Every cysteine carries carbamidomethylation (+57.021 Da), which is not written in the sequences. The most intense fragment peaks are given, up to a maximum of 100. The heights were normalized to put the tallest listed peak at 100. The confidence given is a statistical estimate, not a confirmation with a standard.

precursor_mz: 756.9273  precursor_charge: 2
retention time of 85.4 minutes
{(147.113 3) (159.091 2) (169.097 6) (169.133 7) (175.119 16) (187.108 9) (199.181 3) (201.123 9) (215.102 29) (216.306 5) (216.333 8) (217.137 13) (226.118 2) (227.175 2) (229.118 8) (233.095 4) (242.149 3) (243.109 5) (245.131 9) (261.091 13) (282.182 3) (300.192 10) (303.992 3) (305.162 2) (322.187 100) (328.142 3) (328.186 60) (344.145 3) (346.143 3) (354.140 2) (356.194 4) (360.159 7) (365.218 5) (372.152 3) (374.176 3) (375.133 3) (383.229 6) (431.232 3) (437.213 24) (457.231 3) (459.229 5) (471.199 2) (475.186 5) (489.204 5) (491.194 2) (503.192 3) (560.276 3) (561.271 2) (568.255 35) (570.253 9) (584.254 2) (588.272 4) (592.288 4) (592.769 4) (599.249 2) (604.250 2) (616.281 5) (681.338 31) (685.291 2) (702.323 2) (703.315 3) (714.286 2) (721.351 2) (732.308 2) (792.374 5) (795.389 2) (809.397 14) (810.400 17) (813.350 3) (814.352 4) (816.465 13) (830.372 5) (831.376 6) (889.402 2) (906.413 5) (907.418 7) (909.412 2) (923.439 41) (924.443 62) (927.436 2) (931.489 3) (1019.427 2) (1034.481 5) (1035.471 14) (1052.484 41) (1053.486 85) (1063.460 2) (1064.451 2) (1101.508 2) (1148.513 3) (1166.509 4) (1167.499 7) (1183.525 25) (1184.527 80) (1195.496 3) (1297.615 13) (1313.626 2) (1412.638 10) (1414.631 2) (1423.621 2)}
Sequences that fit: {"ILQNLDPPFSIAGK": "low, 50%"}
Annotated peaks:
* 147.113 = y1+
* 187.108 = y2-NH3+
* 199.181 = a2+
* 227.175 = b2+
* 816.465 = y8+
* 931.489 = y9+
Probable second peptide in the scan: VDIMENQIMDFR (2+, m/z 755.85): y1+ 175.119, b2+ 215.102, y2+ 322.187, b3+ 328.186, y3+ 437.213, b4+ 459.229, y4+ 568.255, b5+ 588.272, y5+ 681.338, y6+ 809.397, b7+ 830.372, y7+ 923.439, y8+ 1052.484, y9+ 1183.525

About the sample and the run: The sample under study is from Bos taurus. Proteolysis was carried out with trypsin. How were the spectra acquired? On Q Exactive, using HCD.